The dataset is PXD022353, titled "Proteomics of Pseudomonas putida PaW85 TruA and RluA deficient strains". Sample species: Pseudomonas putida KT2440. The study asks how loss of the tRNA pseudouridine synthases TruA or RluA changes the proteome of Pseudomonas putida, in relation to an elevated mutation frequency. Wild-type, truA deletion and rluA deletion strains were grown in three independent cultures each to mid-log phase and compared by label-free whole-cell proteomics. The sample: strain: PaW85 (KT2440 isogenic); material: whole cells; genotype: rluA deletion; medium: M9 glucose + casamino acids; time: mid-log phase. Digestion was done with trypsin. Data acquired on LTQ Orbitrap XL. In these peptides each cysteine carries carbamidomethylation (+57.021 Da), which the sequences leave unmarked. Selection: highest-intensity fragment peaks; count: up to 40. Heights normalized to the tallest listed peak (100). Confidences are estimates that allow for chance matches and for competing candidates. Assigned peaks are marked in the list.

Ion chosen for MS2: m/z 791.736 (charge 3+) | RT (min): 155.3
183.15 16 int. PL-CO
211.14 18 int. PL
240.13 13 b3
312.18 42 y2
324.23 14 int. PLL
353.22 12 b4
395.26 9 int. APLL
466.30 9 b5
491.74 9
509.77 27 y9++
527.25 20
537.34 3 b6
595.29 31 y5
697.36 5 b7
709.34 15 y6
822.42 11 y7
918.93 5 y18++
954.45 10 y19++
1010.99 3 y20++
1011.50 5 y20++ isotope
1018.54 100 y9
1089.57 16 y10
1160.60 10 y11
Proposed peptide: AAPLLACAASESAAAPVLNPADHR
Estimated confidence: 99%
Mods: only the fixed ones
Elemental formula: C101H165N31O33S
Theoretical neutral mass: 2372.1907 Da
Explained intensity: 93%
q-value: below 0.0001
Protein match: Bifunctional protein PutA (putA, Q88D80)
Protein positions: 645-668
Organism: Pseudomonas putida